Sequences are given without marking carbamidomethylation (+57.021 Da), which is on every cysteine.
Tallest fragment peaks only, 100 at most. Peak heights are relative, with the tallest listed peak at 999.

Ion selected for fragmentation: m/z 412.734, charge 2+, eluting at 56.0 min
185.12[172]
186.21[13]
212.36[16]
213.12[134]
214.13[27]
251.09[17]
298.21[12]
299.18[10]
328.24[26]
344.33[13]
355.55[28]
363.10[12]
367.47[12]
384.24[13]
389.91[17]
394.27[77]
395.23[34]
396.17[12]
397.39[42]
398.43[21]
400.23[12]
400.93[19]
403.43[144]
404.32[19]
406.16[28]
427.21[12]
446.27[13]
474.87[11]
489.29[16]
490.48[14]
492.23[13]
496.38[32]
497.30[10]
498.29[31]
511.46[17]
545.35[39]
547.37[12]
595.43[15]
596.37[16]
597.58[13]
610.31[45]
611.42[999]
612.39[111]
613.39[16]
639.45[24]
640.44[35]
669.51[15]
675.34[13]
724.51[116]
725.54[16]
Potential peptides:
* GGVIDDIK[+8.0142]: highly likely
Modifications: a heavy SILAC label on K8 | Calculated monoisotopic mass: 823.4531 Da | Cleavages seen: 2 of 7 | Source protein: Superoxide dismutase [Mn/Fe] 2 (sodM, P66830) | Position in protein: 96-103 | Precursor neutral mass: 823.453 Da | Order not fixed by the main ion series: G1-V3, D5-K8
Peak identities:
mz,ion
403.43,prec-18(2+)
498.29,y4
611.42,y5
612.39,y5 isotope

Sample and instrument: Sample from Staphylococcus aureus subsp. aureus str. Newman. The proteins were cleaved with trypsin. Fragmentation was done with CID. Fragment tolerance: 0.5 m/z.